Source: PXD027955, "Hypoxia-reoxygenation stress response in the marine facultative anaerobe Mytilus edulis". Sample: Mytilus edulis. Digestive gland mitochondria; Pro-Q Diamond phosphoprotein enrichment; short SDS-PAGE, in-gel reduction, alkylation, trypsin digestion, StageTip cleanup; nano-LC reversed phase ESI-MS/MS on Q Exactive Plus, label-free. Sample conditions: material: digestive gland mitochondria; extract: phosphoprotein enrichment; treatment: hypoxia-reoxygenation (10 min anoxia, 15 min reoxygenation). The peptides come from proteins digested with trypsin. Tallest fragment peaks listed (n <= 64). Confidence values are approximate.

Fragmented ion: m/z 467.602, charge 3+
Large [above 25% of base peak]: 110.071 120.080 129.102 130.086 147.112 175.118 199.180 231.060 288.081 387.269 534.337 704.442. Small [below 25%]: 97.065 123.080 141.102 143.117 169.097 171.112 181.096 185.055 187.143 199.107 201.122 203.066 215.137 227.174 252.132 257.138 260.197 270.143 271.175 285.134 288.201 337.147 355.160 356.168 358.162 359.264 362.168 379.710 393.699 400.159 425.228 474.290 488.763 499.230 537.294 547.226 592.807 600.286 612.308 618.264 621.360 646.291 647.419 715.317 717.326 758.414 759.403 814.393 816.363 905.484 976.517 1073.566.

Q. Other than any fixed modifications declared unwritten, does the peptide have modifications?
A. No modifications to list.

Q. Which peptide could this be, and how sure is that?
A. {"LLTPAFHFDVLK": "confident, 99%"}

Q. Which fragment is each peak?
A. immonium H (110.07) | immonium F (120.08) | y1-H2O (129.10) | y1-NH3 (130.09) | y1 (147.11) | a2 (199.18) | b2 (227.17) | internal TPA-H2O (252.13) | y2 (260.20) | internal TPA (270.14) | internal AFH (356.17) | y3 (359.26) | internal FDV (362.17) | y6^2 (379.71) | internal HFD (400.16) | y4 (474.29) | y8^2 (488.76) | internal HFDV (499.23) | y9^2 (537.29) | internal FHFD (547.23) | internal PAFHF (600.29) | y5 (621.36) | internal PAFHFD (715.32) | y6 (758.41) | y7 (905.48) | y8 (976.52) | y9 (1073.57)

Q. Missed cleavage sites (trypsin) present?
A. Missed cleavages: none.

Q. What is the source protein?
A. CYP4B1 (MEDL_45659, A0A8S3TVS7), residues 143 to 154.

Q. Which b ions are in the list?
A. b2.

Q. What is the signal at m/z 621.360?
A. Ion y5 is the peak at m/z 621.360: the last 5 residues (FDVLK), charge 1+.